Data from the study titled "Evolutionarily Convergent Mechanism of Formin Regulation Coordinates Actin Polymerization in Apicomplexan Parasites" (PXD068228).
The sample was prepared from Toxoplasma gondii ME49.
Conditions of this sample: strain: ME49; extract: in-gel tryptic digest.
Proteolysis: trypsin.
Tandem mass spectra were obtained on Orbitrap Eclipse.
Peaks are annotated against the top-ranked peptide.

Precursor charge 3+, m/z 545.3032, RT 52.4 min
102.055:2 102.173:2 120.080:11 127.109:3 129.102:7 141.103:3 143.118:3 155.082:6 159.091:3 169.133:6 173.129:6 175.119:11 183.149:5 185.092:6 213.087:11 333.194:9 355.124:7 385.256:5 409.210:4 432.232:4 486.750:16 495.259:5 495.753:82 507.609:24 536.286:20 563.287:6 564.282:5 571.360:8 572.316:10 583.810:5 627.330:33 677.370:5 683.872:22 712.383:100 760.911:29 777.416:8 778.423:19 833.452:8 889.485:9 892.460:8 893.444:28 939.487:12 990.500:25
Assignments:
175.119: y1 +R
939.487: y8
583.810: y10^2 +AR
627.330: y11^2 +S
683.872: y12^2 +L
712.383: y13^2 +G
760.911: y14^2 +P
507.609: y14^3
183.149: a2
159.091: immonium W
Possible identities:
* LPGLSARPPAGQQWR [very high]
PTMs: none
Elemental formula: C73H116N24O19
Monoisotopic mass: 1632.8849 Da
Backbone bonds with an ion: 7 of 14
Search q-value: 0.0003
Organism: Toxoplasma gondii
Measured neutral mass: 1632.888 Da